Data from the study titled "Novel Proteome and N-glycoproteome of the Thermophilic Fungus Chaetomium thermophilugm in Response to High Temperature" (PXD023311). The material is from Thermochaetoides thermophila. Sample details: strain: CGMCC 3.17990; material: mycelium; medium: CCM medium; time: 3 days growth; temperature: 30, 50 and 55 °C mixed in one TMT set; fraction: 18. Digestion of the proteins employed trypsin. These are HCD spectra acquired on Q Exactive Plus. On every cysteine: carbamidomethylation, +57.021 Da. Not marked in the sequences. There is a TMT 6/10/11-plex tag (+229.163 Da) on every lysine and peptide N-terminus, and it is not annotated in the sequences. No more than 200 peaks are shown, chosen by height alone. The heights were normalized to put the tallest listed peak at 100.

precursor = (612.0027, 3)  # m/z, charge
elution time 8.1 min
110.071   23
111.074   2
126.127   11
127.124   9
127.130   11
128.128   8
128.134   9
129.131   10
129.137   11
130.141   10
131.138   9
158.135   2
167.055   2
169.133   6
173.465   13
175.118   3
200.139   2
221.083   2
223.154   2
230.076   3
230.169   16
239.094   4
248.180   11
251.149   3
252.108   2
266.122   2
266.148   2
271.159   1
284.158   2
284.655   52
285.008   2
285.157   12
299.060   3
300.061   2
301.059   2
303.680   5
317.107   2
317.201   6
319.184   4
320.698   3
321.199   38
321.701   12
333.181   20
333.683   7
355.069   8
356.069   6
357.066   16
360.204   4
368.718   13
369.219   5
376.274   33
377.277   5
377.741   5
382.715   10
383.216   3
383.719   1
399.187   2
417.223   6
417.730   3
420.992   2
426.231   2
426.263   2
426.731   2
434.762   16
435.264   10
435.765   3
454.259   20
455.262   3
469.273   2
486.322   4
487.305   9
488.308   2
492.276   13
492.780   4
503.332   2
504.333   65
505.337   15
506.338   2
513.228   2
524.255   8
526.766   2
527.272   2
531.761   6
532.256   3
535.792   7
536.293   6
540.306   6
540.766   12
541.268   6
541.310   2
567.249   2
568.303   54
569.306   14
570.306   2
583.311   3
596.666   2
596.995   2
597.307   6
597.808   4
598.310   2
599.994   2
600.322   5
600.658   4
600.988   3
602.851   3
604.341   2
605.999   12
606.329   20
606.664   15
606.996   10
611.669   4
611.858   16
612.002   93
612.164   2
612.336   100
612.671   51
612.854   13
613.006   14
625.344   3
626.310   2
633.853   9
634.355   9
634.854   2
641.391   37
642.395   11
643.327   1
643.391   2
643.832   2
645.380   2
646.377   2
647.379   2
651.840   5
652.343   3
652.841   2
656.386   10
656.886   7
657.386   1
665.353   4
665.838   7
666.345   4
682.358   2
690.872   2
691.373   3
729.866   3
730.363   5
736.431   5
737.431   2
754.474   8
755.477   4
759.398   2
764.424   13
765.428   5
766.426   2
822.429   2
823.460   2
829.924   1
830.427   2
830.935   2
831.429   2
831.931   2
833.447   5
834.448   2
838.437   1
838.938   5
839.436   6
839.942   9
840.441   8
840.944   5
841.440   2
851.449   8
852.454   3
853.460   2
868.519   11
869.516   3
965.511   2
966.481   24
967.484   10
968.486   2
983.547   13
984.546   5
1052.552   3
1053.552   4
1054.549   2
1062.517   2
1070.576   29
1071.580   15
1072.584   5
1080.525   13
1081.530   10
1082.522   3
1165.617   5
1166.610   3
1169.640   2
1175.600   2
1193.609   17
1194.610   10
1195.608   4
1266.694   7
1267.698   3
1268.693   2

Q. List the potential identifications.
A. SHNPVSN(deam)NLHQK (99%)

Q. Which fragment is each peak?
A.
| m/z | ion |
|---|---|
| 110.071 | immonium H |
| 111.074 | immonium H 13C |
| 126.127 | tag reporter |
| 127.124 | tag reporter |
| 127.130 | tag reporter |
| 128.128 | tag reporter |
| 128.134 | tag reporter |
| 129.131 | tag reporter |
| 129.137 | tag reporter |
| 130.141 | tag reporter |
| 131.138 | tag reporter |
| 223.154 | internal LH-CO |
| 230.076 | internal N(deam)N |
| 230.169 | cleaved tag |
| 251.149 | internal LH |
| 252.108 | internal HN |
| 266.122 | internal HQ |
| 266.148 | internal PVS-H2O |
| 284.158 | internal PVS |
| 284.655 | b(3) 2+ |
| 285.157 | b(3) 2+ 13C |
| 317.107 | internal SN(deam)N |
| 317.201 | b(1) |
| 321.199 | y(3) 2+ |
| 321.701 | y(3) 2+ 13C |
| 333.181 | b(4) 2+ |
| 333.683 | b(4) 2+ 13C |
| 376.274 | y(1) |
| 377.277 | y(1) 13C |
| 377.741 | y(4) 2+ |
| 382.715 | b(5) 2+ |
| 383.216 | b(5) 2+ 13C |
| 383.719 | b(5) 2+ 13C2 |
| 399.187 | internal PVSN(deam) |
| 417.223 | b(6)-H2O 2+ |
| 426.231 | b(6) 2+ |
| 426.263 | a(2) |
| 426.731 | b(6) 2+ 13C |
| 434.762 | y(5) 2+ |
| 435.264 | y(5) 2+ 13C |
| 435.765 | y(5) 2+ 13C2 |
| 454.259 | b(2) |
| 455.262 | b(2) 13C |
| 486.322 | y(2)-H2O |
| 487.305 | y(2)-NH3 |
| 488.308 | y(2)-NH3 13C |
| 492.276 | y(6) 2+ |
| 492.780 | y(6) 2+ 13C |
| 504.333 | y(2) |
| 505.337 | y(2) 13C |
| 506.338 | y(2) 13C2 |
| 513.228 | internal PVSN(deam)N |
| 531.761 | b(8)-H2O 2+ |
| 535.792 | y(7) 2+ |
| 536.293 | y(7) 2+ 13C |
| 540.306 | a(3) |
| 540.766 | b(8) 2+ |
| 541.268 | b(8) 2+ 13C |
| 541.310 | a(3) 13C |
| 568.303 | b(3) |
| 569.306 | b(3) 13C |
| 570.306 | b(3) 13C2 |
| 597.307 | b(9) 2+ |
| 597.808 | b(9) 2+ 13C |
| 598.310 | b(9) 2+ 13C2 |
| 605.999 | precursor-H2O 3+ |
| 606.329 | precursor-NH3 3+ |
| 606.664 | precursor-NH3 3+ 13C |
| 606.996 | precursor-NH3 3+ 13C2 |
| 612.002 | precursor 3+ |
| 612.336 | precursor 3+ 13C |
| 612.671 | precursor 3+ 13C2 |
| 613.006 | precursor 3+ 13C3 |
| 625.344 | y(9)-NH3 2+ |
| 626.310 | internal PVSN(deam)NL |
| 633.853 | y(9) 2+ |
| 634.355 | y(9) 2+ 13C |
| 634.854 | y(9) 2+ 13C2 |
| 641.391 | y(3) |
| 642.395 | y(3) 13C |
| 665.353 | b(4) |
| 665.838 | b(10) 2+ |
| 666.345 | b(10) 2+ 13C |
| 682.358 | y(10)-NH3 2+ |
| 690.872 | y(10) 2+ |
| 691.373 | y(10) 2+ 13C |
| 729.866 | b(11) 2+ |
| 730.363 | b(11) 2+ 13C |
| 736.431 | a(5) |
| 737.431 | a(5) 13C |
| 754.474 | y(4) |
| 755.477 | y(4) 13C |
| 759.398 | y(11) 2+ |
| 764.424 | b(5) |
| 765.428 | b(5) 13C |
| 766.426 | b(5) 13C2 |
| 823.460 | a(6) |
| 833.447 | b(6)-H2O |
| 834.448 | b(6)-H2O 13C |
| 851.449 | b(6) |
| 852.454 | b(6) 13C |
| 853.460 | b(6) 13C2 |
| 868.519 | y(5) |
| 869.516 | y(5) 13C |
| 966.481 | b(7) |
| 967.484 | b(7) 13C |
| 968.486 | b(7) 13C2 |
| 983.547 | y(6) |
| 984.546 | y(6) 13C |
| 1053.552 | y(7)-NH3 |
| 1054.549 | y(7)-NH3 13C |
| 1062.517 | b(8)-H2O |
| 1070.576 | y(7) |
| 1071.580 | y(7) 13C |
| 1072.584 | y(7) 13C2 |
| 1080.525 | b(8) |
| 1081.530 | b(8) 13C |
| 1165.617 | a(9) |
| 1166.610 | a(9) 13C |
| 1169.640 | y(8) |
| 1175.600 | b(9)-H2O |
| 1193.609 | b(9) |
| 1194.610 | b(9) 13C |
| 1195.608 | b(9) 13C2 |
| 1266.694 | y(9) |
| 1267.698 | y(9) 13C |
| 1268.693 | y(9) 13C2 |

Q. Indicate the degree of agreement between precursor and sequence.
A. With a calculated m/z of 612.0039, the error comes to -2.0 ppm.

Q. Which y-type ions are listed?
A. y1, y2, y3, y4, y5, y6, y7, y8, y9, y10 and y11.